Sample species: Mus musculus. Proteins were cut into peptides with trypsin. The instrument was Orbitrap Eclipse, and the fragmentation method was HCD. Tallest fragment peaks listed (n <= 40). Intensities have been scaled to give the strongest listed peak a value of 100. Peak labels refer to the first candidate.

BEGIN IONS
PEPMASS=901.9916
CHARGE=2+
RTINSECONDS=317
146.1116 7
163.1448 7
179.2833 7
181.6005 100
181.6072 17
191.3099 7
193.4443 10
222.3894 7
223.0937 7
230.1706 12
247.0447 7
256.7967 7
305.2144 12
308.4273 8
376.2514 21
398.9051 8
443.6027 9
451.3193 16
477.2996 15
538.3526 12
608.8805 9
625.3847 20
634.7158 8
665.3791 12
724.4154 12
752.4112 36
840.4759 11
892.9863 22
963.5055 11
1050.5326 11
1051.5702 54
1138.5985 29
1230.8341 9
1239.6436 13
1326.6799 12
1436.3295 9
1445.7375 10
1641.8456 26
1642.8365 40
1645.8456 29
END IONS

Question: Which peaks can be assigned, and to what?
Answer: 451.3193 y1 +K(+304.21); 538.3526 y2 +S; 625.3847 y3 +S; 840.4759 y5 +SQ; 1051.5702 y7 +PN; 1138.5985 y8 +S; 1239.6436 y9 +T; 1326.6799 y10 +S; 376.2514 b1 +(+304.21)-A; 477.2996 b2 +T; 665.3791 b4 +ST; 752.4112 b5 +S; 963.5055 b7 +PN; 1050.5326 b8 +S; 724.4154 a5; 892.9863 p-H2O^2; 305.2144 cleaved tag

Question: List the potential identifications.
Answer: (+304.21)-ATSTSPNSQSSK(+304.21) - very strong, 99%

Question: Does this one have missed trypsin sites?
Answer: No, none.

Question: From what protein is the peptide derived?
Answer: Protein PRRC2C (Prrc2c, Q3TLH4), residues 2642 to 2653.